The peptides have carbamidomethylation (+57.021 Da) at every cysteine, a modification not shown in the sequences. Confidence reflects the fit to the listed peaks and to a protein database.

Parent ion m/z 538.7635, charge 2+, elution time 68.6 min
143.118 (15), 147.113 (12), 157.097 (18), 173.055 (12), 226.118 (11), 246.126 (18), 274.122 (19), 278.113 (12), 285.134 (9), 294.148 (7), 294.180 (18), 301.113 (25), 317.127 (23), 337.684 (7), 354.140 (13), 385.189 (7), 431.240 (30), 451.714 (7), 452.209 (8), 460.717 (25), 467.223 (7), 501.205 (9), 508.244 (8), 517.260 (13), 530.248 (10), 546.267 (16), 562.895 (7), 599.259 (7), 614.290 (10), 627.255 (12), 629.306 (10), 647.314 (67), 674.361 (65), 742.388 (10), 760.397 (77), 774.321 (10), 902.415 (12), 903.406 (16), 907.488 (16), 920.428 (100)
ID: [+43.0058]-ICLTDHFK
Probability: 0.99
Modified residues: carbamylation on the N-terminus; Calculated mass: 1075.5121 Da; Share of listed intensity explained: 69%; Protein: Ubiquitin-fold modifier-conjugating enzyme 1 (UFC1, Q9Y3C8); Protein positions: 115-122; Species: Homo sapiens; Neutral mass: 1075.512 Da; Residues the ladder does not order: none
Peak identities:
143.118 (15) <?>, 147.113 (12) <y1>, 157.097 (18) <b1>, 173.055 (12) <?>, 226.118 (11) <?>, 246.126 (18) <internal CL-CO>, 274.122 (19) <internal CL>, 278.113 (12) <?>, 285.134 (9) <internal HF>, 294.148 (7) <?>, 294.180 (18) <y2>, 301.113 (25) <?>, 317.127 (23) <b2>, 337.684 (7) <?>, 354.140 (13) <internal TDH>, 385.189 (7) <?>, 431.240 (30) <y3>, 451.714 (7) <y7-H2O^2>, 452.209 (8) <y7-NH3^2>, 460.717 (25) <y7^2>, 467.223 (7) <internal LTDH>, 501.205 (9) <internal TDHF>, 508.244 (8) <?>, 517.260 (13) <?>, 530.248 (10) <precursor-NH3^2>, 546.267 (16) <y4>, 562.895 (7) <?>, 599.259 (7) <?>, 614.290 (10) <?>, 627.255 (12) <?>, 629.306 (10) <y5-H2O>, 647.314 (67) <y5>, 674.361 (65) <?>, 742.388 (10) <y6-H2O>, 760.397 (77) <y6>, 774.321 (10) <?>, 902.415 (12) <y7-H2O>, 903.406 (16) <y7-NH3>, 907.488 (16) <?>, 920.428 (100) <y7>

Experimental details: Derived from Homo sapiens. Conditions of this sample: strain: NB4; material: cells; medium: RPMI-1640; method: label-free nanoLC-MS/MS, Q Exactive, Top10 HCD. The proteins were cleaved with trypsin. Ion dissociation was performed by HCD.